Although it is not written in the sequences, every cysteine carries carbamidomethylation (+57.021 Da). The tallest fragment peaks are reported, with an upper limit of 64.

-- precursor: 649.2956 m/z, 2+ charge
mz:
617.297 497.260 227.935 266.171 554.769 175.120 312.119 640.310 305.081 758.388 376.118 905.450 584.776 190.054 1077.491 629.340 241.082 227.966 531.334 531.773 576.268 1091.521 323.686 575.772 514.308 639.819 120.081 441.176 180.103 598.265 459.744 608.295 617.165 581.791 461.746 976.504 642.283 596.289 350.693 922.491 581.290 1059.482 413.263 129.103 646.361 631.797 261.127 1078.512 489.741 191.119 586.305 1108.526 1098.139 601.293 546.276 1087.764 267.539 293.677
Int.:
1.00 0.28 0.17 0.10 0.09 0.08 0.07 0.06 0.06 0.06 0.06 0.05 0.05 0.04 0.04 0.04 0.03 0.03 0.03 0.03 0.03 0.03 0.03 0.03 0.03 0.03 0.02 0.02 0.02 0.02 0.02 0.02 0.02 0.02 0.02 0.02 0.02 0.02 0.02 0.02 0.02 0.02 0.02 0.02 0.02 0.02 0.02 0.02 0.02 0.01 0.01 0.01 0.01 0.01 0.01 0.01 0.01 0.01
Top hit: [+42.0106]-M[+15.9949]DAFEDTVRR, probability 99%
Formula: C53H84N16O20S; Theoretical neutral mass: 1296.5769 Da; Mass error: -0.2 ppm; Share of listed intensity explained: 68%; Source protein: Aldehyde dehydrogenase (ALDH3B1, G5BTV8); Taxon: Heterocephalus glaber; Precursor neutral mass: 1296.577 Da
Explained peaks: 175.120 = y1 | 531.334 = y4 | 646.361 = y5 | 323.686 = y5++ | 922.491 = y7 | 461.746 = y7++ | 497.260 = y8++ | 1108.526 = y9 | 554.769 = y9++ | 190.054 = b1 | 305.081 = b2 | 376.118 = b3 | 413.263 = y3-NH3 | 514.308 = y4-NH3 | 629.340 = y5-NH3 | 758.388 = y6-NH3 | 905.450 = y7-NH3 | 1091.521 = y9-NH3 | 241.082 = b2-CH4SO | 312.119 = b3-CH4SO | 1059.482 = b9-CH4SO | 617.297 = p-CH4SO++ | 120.081 = immonium F

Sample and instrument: Species listed for the study: Mus musculus and Heterocephalus glaber. Recorded for this sample: extract: in-gel tryptic digest. Proteolysis was carried out with trypsin. Spectra were acquired by HCD fragmentation; the instrument was Orbitrap Exploris 480.